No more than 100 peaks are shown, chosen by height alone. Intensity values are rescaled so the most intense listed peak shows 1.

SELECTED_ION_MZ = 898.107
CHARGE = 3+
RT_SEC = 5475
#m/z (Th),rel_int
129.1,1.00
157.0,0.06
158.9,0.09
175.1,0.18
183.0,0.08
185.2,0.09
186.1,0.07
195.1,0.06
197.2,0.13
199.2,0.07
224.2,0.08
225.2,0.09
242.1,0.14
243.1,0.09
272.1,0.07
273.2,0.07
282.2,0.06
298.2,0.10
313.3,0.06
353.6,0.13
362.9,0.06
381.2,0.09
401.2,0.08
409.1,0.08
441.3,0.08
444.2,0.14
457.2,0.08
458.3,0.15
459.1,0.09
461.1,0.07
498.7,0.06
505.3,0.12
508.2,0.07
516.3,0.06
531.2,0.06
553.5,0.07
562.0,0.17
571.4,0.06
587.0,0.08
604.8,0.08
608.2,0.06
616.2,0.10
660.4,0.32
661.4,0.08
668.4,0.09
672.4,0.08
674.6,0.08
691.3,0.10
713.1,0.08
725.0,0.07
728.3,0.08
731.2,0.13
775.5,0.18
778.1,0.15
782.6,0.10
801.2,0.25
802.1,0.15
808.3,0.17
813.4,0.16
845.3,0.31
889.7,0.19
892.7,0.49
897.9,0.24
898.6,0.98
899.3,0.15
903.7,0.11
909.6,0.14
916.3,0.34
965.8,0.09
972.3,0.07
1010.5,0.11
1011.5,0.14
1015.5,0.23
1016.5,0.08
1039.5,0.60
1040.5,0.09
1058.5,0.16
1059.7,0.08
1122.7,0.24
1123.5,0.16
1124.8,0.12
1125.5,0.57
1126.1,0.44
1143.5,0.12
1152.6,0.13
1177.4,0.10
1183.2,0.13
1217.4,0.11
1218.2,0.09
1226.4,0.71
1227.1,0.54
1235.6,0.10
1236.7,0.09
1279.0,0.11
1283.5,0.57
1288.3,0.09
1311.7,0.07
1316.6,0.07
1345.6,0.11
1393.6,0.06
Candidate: KLSDGDFTLDREAADAVLDEINER
Match confidence: 0.99
PTMs: none
Calculated mass: 2691.2988 Da
Explained intensity: 25%
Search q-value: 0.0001
Source protein: Electron transfer flavoprotein subunit beta (etfB, I7G6A9)
Location: 19-42
Species: Mycolicibacterium smegmatis
Observed mass: 2691.299 Da
Assigned peaks:
- 175.1: y1
- 531.2: y4
- 660.4: y5
- 775.5: y6
- 1058.5: y9
- 801.2: y14++
- 965.8: y17++
- 1039.5: y18++
- 1125.5: y20++
- 1226.4: y22++
- 242.1: b2
- 444.2: b4
- 616.2: b6
- 725.0: b13++
- 401.2: y3-NH3
- 224.2: b2-H2O
- 225.2: b2-NH3
- 661.4: y5 isotope
- 1059.7: y9 isotope

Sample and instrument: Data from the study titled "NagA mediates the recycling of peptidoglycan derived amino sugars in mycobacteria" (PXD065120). Taxon: Mycolicibacterium smegmatis. Recorded for this sample: material: whole cells; medium: Middlebrook 7H9; time: mid-exponential phase (OD600 0.8); genotype: nagA deletion mutant. Digestion enzyme: trypsin. Analysis was carried out on Orbitrap Fusion. Fragment m/z values are accurate only to about 0.5.